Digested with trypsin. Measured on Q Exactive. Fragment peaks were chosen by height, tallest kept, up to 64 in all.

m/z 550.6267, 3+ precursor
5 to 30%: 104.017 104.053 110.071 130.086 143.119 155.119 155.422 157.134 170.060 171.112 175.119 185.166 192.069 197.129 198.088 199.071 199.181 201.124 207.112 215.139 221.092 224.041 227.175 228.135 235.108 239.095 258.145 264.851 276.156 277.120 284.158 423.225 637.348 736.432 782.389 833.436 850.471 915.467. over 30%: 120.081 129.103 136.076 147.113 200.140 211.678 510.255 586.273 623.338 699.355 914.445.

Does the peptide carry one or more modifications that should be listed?
No, nothing to report.

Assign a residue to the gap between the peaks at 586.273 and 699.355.
Taking the difference yields 113.082, in agreement with leucine or isoleucine (L/I), residue mass 113.084.

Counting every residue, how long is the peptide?
14 residues.

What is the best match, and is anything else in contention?
WRGADITNILSFEK
Conf.: 0.99
Next best: none found

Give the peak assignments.
147.113  y1
276.156  y2
423.225  y3
510.255  y4
623.338  y5
736.432  y6
850.471  y7
586.273  b5
699.355  b6
914.445  b8
129.103  y1-H2O
130.086  y1-NH3
258.145  y2-H2O
833.436  y7-NH3
782.389  b7-H2O
197.129  int(IT-H2O)
199.181  int(IL-CO)
200.140  int(NI-CO)
201.124  int(LS)
207.112  int(SF-CO)
215.139  int(IT)
227.175  int(IL)
228.135  int(NI)
235.108  int(SF)
277.120  int(FE)
120.081  immonium F

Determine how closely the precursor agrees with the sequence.
Error +0.6 ppm vs. calculated m/z 550.6264.